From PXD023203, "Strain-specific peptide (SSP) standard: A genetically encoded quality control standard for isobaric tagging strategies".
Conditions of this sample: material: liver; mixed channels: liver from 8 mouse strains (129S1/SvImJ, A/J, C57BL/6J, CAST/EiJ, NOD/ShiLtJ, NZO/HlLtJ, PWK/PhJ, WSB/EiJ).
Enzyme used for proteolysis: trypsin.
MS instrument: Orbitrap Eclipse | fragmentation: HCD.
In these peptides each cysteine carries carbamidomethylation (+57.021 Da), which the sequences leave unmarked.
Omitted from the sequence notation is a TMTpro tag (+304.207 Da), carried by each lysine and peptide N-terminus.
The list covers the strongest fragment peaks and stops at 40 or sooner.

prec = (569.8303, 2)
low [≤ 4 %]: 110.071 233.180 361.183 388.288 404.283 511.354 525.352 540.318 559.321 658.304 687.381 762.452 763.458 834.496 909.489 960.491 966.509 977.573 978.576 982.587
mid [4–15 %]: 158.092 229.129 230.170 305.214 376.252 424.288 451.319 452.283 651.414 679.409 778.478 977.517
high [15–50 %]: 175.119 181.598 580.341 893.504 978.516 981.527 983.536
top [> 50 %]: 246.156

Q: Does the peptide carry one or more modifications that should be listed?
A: No modification to report.

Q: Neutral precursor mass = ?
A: 1137.646 Da, where the mass equals 2 times (m/z − 1.00728).

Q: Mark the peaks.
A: 246.156 y2; 893.504 b5; 580.341 b2; 175.119 y1; 679.409 b3; 452.283 b1; 305.214 cleaved tag; 229.129 y2-17; 158.092 y1-17; 651.414 a3; 778.478 b4; 424.288 a1; 361.183 y3; 687.381 y6; 559.321 y5

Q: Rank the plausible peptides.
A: FQVVDAR (prob. 99%)

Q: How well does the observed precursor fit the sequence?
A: The error is -0.6 ppm relative to the theoretical m/z of 569.8306.